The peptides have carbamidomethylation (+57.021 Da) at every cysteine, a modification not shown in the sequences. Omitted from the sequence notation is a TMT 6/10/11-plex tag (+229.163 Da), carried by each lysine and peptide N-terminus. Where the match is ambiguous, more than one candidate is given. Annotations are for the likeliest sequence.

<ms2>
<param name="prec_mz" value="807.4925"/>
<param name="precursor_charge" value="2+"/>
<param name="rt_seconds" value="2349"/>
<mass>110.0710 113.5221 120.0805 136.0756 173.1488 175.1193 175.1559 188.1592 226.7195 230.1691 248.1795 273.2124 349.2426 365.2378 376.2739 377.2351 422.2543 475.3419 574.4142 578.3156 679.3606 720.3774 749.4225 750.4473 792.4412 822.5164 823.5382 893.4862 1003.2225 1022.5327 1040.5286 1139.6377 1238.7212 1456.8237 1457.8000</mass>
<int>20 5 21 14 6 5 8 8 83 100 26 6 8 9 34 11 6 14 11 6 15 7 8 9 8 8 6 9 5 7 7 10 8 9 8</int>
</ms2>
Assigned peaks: 376.27 y1 | 475.34 y2 | 574.41 y3 | 822.52 y5 | 377.24 b1 | 578.32 b3 | 679.36 b4 | 792.44 b5 | 893.49 b6 | 1040.53 b7 | 1139.64 b8 | 1238.72 b9 | 1022.53 b7-H2O | 349.24 a1 | 120.08 Imm-F | 230.17 intact tag
Best hit: FSNTLTFVVK, good, 90%
Monoisotopic mass: 1612.9594 Da
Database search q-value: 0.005
From protein: Coatomer subunit gamma (At4g34450, Q0WW26)
Organism: Arabidopsis thaliana
Neutral mass: 1612.970 Da
Residues whose order the peaks leave open: S2-N3

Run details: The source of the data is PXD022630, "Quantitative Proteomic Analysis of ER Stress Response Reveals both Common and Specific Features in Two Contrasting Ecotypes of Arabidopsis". The sample analysed here came from Arabidopsis thaliana. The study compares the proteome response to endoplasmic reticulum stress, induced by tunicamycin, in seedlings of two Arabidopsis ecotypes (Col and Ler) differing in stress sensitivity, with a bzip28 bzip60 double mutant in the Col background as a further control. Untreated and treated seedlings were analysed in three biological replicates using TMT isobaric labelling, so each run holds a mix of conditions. Sample conditions: material: whole seedlings. The sample was digested using trypsin. Recorded with HCD fragmentation (instrument: Q Exactive).